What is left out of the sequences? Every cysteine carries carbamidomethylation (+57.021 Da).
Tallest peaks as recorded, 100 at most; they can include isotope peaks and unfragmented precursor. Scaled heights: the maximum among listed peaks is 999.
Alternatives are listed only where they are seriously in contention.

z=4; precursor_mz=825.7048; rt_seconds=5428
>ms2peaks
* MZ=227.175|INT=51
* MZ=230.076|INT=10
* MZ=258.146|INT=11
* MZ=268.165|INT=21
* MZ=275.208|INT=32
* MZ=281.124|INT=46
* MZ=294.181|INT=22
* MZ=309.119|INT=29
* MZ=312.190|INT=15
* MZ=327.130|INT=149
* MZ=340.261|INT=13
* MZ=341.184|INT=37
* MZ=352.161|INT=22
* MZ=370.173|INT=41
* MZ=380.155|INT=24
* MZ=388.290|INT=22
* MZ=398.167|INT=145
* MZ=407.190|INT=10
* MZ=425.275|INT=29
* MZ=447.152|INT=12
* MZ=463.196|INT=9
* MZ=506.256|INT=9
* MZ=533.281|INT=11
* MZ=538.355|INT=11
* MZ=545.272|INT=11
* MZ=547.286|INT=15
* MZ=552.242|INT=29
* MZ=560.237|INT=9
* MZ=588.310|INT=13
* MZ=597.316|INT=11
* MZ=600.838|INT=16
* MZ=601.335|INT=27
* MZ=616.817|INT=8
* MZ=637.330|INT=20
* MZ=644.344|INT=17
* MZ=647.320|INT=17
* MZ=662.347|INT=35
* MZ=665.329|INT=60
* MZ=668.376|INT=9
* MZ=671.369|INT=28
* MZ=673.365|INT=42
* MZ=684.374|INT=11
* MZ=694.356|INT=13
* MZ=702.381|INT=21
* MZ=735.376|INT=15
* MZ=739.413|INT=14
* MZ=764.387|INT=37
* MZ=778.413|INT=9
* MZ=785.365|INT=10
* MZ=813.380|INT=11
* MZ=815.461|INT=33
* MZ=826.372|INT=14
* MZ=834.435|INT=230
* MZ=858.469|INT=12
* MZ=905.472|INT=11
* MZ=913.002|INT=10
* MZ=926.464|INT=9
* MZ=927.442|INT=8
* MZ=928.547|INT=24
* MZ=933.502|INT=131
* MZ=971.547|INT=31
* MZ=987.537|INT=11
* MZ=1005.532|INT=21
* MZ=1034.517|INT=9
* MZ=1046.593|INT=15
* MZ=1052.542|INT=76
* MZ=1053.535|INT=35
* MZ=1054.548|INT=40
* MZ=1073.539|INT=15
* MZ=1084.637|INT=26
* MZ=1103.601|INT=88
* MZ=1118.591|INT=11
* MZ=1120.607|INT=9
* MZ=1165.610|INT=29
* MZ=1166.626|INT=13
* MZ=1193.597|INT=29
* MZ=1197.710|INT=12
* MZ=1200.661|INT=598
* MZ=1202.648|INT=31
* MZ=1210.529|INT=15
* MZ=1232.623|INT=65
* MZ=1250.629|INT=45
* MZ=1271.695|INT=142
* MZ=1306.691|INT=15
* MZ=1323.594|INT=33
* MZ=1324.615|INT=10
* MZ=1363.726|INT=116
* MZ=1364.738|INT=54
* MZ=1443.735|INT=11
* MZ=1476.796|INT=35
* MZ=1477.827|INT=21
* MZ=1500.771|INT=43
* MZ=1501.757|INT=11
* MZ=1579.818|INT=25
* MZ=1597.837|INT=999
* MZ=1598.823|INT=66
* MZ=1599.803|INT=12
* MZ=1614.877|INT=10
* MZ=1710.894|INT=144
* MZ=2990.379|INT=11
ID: AVSTFGVDKFPTLILLPGGDAPGLVYD[Dehydrated]GEIKK
Conf.: 80%
Not ruled out: AVSTFGVDKFPTLILLPGGDAPGLVYDGE[Dehydrated]IKK [10%]; none of these [10%]
Protein match: protein disulfide-isomerase (SMACR_01494, A0A8S8ZG83) | Protein positions: 203-234 | Organism: Sordaria macrospora | Measured neutral mass: 3298.790 Da
Explained peaks (best match): 227.175 is int(LI), 230.076 is int(GGD), 258.146 is b3, 268.165 is int(LPG), 275.208 is y2, 294.181 is int(PTL-H2O), 312.190 is int(PTL), 327.130 is int(PGGD), 340.261 is int(LIL), 341.184 is b4-H2O, 388.290 is y3, 398.167 is int(PGGDA), 425.275 is int(PTLI), 447.152 is int(YD[Dehydrated]GE), 506.256 is b5, 533.281 is y16 3+, 545.272 is b6-H2O, 600.838 is y11 2+, 616.817 is b12-H2O 2+, 644.344 is b7-H2O, 662.347 is b7, 671.369 is y6, 673.365 is b13-H2O 2+, 834.435 is y7, 905.472 is b9, 933.502 is y8, 1034.517 is b10-H2O, 1046.593 is y9, 1052.542 is b10, 1103.601 is y10, 1118.591 is b23-H2O 2+, 1200.661 is y11, 1232.623 is b12-H2O, 1250.629 is b12, 1271.695 is y12, 1306.691 is b26-NH3 2+, 1363.726 is b13, 1364.738 is b13 iso1, 1443.735 is y14, 1476.796 is b14, 1500.771 is y15, 1579.818 is y16-H2O, 1597.837 is y16, 1614.877 is y31 2+, 1710.894 is y17

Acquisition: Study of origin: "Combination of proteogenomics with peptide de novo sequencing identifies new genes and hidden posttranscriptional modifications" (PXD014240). Material from Sordaria macrospora was analysed. The proteins underwent trypsin digestion.